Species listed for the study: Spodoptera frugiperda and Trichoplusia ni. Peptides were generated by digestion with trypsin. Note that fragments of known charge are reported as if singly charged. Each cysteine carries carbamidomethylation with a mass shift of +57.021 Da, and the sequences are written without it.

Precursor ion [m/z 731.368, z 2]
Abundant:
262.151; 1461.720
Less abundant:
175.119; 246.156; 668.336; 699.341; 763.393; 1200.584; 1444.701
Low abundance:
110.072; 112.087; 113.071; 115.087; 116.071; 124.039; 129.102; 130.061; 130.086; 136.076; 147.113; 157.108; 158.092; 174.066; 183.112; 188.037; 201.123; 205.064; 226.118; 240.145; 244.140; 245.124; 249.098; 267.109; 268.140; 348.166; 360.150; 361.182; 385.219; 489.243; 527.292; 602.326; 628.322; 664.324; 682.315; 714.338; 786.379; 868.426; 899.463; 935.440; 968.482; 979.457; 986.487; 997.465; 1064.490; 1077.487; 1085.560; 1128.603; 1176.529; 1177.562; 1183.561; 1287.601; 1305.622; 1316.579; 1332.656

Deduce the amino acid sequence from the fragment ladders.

The precursor at m/z 731.368 with charge 2+ has a neutral mass of 1460.721 Da.

y series, reading in from the C-terminus, initial value water plus a proton (19.018):
y1 175.119: +156.101 = R
y2 262.151: +87.032 = S
y 763.393: +501.242 = an unread stretch
y 935.440: +172.047 = perhaps D + G (order unknown)
y 1064.490: +129.050 = E
y 1177.562: +113.072 = L/I
y 1305.622: +128.060 = Q
From the end of the y ladder to the whole peptide (MH+): 156.11 = R

The b series goes from the N-terminus, and its starting value is a proton (1.007):
b 527.292: +526.285 = an unread stretch
b 699.341: +172.049 = perhaps D + G (order unknown)
b 786.379: +87.038 = S
b 899.463: +113.084 = L/I
b 986.487: +87.024 = S
b 1085.560: +99.073 = V
b 1200.584: +115.024 = D
b 1287.601: +87.017 = S
Last b ion to whole peptide (MH+, less water): 156.12 = R

The steps fix RQLE[172.049 Da]SLSVDSR, where a mass stands for residues that they leave open. L = Leu or Ile.

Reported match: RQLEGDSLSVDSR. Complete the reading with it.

GD accounts for the 172.049 gap (calc. 172.048).
Total: 1460.722 Da calculated, 1460.721 Da from the precursor.

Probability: 99%
Assigned peaks: 112.087 (Imm-R-NH3) | 157.108 (y1-H2O) | 158.092 (y1-NH3) | 175.119 (y1) | 183.112 (internal-SL-H2O) | 201.123 (internal-SL) | 244.140 (y2-H2O) | 245.124 (y2-NH3) | 262.151 (y2) | 268.140 (b2-NH3) | 360.150 (y3-NH3) | 527.292 (b4) | 682.315 (b6-NH3) | 699.341 (b6) | 763.393 (y7) | 786.379 (b7) | 899.463 (b8) | 935.440 (y9) | 968.482 (b9-H2O) | 986.487 (b9) | 1064.490 (y10) | 1085.560 (b10) | 1177.562 (y11) | 1183.561 (b11-NH3) | 1200.584 (b11) | 1287.601 (b12) | 1305.622 (y12) | 1461.720 (precursor)